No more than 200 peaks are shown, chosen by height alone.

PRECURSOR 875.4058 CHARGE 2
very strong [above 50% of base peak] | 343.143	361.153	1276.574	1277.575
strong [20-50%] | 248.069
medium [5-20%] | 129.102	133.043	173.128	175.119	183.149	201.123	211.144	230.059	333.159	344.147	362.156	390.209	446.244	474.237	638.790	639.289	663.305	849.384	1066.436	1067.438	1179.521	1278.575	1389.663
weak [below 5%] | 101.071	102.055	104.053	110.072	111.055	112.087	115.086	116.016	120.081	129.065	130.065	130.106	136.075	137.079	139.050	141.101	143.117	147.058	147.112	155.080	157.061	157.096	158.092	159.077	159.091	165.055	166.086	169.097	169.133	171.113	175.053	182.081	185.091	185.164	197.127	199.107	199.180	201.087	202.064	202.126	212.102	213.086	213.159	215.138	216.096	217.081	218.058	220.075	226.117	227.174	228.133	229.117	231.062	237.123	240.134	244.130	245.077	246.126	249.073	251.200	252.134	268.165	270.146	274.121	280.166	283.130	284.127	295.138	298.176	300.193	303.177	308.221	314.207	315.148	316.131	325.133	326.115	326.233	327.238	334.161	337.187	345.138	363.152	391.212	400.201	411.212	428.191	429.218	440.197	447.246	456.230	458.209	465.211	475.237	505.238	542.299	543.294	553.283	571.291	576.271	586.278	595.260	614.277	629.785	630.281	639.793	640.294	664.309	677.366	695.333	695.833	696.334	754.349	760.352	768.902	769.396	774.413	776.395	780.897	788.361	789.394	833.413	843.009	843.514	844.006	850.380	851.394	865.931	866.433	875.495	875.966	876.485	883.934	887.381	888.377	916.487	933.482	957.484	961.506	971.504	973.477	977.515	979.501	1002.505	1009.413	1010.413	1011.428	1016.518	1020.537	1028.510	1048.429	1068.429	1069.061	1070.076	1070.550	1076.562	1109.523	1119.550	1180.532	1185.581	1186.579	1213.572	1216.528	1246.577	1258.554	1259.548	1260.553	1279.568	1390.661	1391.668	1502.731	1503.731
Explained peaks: 101.071 [Imm-Q] | 112.087 [Imm-R-NH3] | 133.043 [a_1] | 143.117 [LG-CO internal] | 158.092 [y_1-NH3] | 159.077 [SA internal] | 159.091 [Imm-W] | 171.113 [LG internal] | 173.128 [SL-CO internal] | 175.119 [y_1] | 183.149 [LP-CO internal] | 199.180 [LL-CO internal] | 201.123 [SL internal] | 202.126 [SL internal iso1] | 211.144 [LP internal] | 216.096 [SQ internal] | 218.058 [GC[Carbamidomethyl] internal] | 220.075 [a_2] | 227.174 [LL internal] | 230.059 [b_2-H2O] | 231.062 [b_2-H2O iso1] | 248.069 [b_2] | 249.073 [b_2 iso1] | 268.165 [PLG internal] | 303.177 [y_2] | 314.207 [SLL internal] | 333.159 [a_3] | 334.161 [a_3 iso1] | 343.143 [b_3-H2O] | 344.147 [b_3-H2O iso1] | 361.153 [b_3] | 362.156 [b_3 iso1] | 390.209 [y_3] | 391.212 [y_3 iso1] | 446.244 [a_4] | 447.246 [a_4 iso1] | 456.230 [b_4-H2O] | 474.237 [b_4] | 475.237 [b_4 iso1] | 505.238 [y_4] | 543.294 [a_5] | 553.283 [b_5-H2O] | 571.291 [b_5] | 576.271 [y_5] | 614.277 [PLGC[Carbamidomethyl]W internal] | 629.785 [y_11-H2O++] | 630.281 [y_11-H2O++ iso1] | 638.790 [y_11++] | 639.289 [y_11++ iso1] | 639.793 [y_11++ iso2] | 640.294 [y_11++ iso3] | 663.305 [y_6] | 664.309 [y_6 iso1] | 695.333 [y_12++] | 695.833 [y_12++ iso1] | 696.334 [y_12++ iso2] | 849.384 [y_7] | 850.380 [y_7 iso1] | 1009.413 [y_8] | 1010.413 [y_8 iso1] | 1048.429 [y_9-H2O] | 1066.436 [y_9] | 1067.438 [y_9 iso1] | 1179.521 [y_10] | 1180.532 [y_10 iso1] | 1258.554 [y_11-H2O] | 1259.548 [y_11-NH3] | 1260.553 [y_11-NH3 iso1] | 1276.574 [y_11] | 1277.575 [y_11 iso1] | 1278.575 [y_11 iso2] | 1279.568 [y_11 iso3] | 1389.663 [y_12] | 1390.661 [y_12 iso1] | 1391.668 [y_12 iso2] | 1502.731 [y_13] | 1503.731 [y_13 iso1]
Leading candidate: C[Carbamidomethyl]SLLPLGC[Carbamidomethyl]WSADSQR [99%]
Modified residues: carbamidomethylation on C1 and carbamidomethylation on C8
Molecular formula: C73H116N22O24S2
Calculated monoisotopic mass: 1748.7974 Da
Error: -0.2 ppm
Intensity explained: 82%
Backbone bonds with an ion: 13 of 14
Protein match: Acylamino-acid-releasing enzyme (APEH, P13798)
Location: 361-375
Taxon: Homo sapiens
Observed mass: 1748.797 Da

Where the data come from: Organism(s): Homo sapiens. Conditions of this sample: material: ejaculated spermatozoa. Ion dissociation was performed by HCD.